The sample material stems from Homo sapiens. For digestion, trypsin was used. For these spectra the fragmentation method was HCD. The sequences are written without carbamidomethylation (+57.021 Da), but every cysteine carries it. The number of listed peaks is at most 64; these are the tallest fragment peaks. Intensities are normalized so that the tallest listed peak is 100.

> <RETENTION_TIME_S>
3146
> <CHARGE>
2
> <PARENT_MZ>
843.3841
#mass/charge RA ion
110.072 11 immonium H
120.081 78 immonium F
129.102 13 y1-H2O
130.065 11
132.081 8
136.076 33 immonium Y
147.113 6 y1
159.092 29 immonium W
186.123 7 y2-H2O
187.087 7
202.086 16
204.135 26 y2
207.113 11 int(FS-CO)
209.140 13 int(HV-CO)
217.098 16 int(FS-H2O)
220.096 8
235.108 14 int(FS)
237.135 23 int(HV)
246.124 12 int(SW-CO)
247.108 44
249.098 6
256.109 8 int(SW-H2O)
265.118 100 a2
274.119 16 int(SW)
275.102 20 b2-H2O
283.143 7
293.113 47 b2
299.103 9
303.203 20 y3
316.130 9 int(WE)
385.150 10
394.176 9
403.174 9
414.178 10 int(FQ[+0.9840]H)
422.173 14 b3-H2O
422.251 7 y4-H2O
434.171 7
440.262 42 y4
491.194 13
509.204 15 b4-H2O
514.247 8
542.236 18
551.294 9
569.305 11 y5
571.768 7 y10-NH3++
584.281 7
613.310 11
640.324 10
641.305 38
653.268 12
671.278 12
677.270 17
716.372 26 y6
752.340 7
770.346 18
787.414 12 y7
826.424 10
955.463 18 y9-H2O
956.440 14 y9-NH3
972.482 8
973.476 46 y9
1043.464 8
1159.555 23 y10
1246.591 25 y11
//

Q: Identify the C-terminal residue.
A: K = lysine.

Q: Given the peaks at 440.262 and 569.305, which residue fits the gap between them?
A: Observed 129.043, residue mass 129.043, matched to glutamine (Q) with deamidation.

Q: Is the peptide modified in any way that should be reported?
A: Yes. To report: deamidation on Q10.

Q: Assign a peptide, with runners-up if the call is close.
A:
1. EYFSWEGAFQ[+0.9840]HVGK 99%

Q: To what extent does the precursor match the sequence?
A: Calculation gives m/z 843.3834, hence an error of +0.9 ppm.